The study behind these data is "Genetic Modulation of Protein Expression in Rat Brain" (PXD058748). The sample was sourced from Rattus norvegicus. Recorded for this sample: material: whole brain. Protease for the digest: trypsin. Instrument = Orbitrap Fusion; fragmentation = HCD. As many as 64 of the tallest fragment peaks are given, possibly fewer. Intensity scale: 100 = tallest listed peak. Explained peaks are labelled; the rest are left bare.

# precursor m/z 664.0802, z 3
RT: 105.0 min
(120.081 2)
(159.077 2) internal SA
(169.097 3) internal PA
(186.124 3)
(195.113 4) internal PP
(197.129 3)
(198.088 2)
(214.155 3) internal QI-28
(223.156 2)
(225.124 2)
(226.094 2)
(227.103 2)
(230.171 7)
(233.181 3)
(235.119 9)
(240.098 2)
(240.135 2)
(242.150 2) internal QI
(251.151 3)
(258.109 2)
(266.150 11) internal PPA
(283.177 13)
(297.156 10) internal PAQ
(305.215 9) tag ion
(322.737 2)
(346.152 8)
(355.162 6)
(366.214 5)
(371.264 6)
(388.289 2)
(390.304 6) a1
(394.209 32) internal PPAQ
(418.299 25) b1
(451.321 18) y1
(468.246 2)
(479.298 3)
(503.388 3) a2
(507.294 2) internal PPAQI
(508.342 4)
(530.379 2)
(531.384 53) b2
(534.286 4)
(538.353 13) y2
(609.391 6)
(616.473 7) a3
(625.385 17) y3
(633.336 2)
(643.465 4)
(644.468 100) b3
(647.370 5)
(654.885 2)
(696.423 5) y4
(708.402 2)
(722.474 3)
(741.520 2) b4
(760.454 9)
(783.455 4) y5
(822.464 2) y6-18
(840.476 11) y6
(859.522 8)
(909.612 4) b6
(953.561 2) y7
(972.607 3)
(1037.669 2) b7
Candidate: [TMTpro]-LLLPPAQIGSASSK[TMTpro], probability 99%
Calculated monoisotopic mass: 1989.2120 Da; Mass error: +3.4 ppm; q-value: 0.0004; Precursor neutral mass: 1989.219 Da